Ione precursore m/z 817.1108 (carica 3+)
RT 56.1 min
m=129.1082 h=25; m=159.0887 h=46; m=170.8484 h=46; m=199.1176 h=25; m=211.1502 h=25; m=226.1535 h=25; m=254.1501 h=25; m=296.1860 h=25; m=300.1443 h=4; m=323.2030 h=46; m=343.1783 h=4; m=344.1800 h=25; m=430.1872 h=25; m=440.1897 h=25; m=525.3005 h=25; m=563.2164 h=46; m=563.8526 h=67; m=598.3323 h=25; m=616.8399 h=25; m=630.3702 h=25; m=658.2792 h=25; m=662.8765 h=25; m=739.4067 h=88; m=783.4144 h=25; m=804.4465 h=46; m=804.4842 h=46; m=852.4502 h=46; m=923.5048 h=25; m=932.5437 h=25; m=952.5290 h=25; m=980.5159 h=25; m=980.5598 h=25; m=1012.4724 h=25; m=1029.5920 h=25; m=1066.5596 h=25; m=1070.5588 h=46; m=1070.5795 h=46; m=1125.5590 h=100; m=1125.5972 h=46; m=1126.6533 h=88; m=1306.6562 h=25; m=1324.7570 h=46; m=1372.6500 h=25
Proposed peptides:
  IPVGWWIASDPTPPKPFVGGSLK (confidence 0.90)
Mods: none | Chemical formula: C119H177N27O29 | Cleavages seen: 10 of 22 | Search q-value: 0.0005
Ion assignments: 804.4465 = y8+, 932.5437 = y9+, 1029.5920 = y10+, 1126.6533 = y11+, 1324.7570 = y13+, 662.8765 = y13++, 1070.5588 = y20++, 211.1502 = b2+, 739.4067 = b6+, 852.4502 = b7+, 923.5048 = b8+, 1125.5590 = b10+, 226.1535 = int(PK), 254.1501 = int(PVG), 323.2030 = int(PPK), 343.1783 = int(VGW), 430.1872 = int(GWW), 159.0887 = immonium W

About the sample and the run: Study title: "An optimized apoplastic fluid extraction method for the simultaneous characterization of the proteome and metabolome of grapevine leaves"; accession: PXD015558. In terms of species, the sample is from Vitis vinifera. The study optimises a vacuum-infiltration-centrifugation method to extract apoplastic fluid from grapevine leaves for simultaneous proteome and metabolome profiling. Two cultivars, Trincadeira and Regent, were sampled from clonal plants. Proteins were fractionated by 1D gel and digested in-gel. Sample details: material: leaf apoplastic fluid; extract: apoplastic proteins, methanol/ammonium acetate precipitated, in-gel trypsin digest. Peptides were produced with trypsin as the protease. The data come from TripleTOF 6600.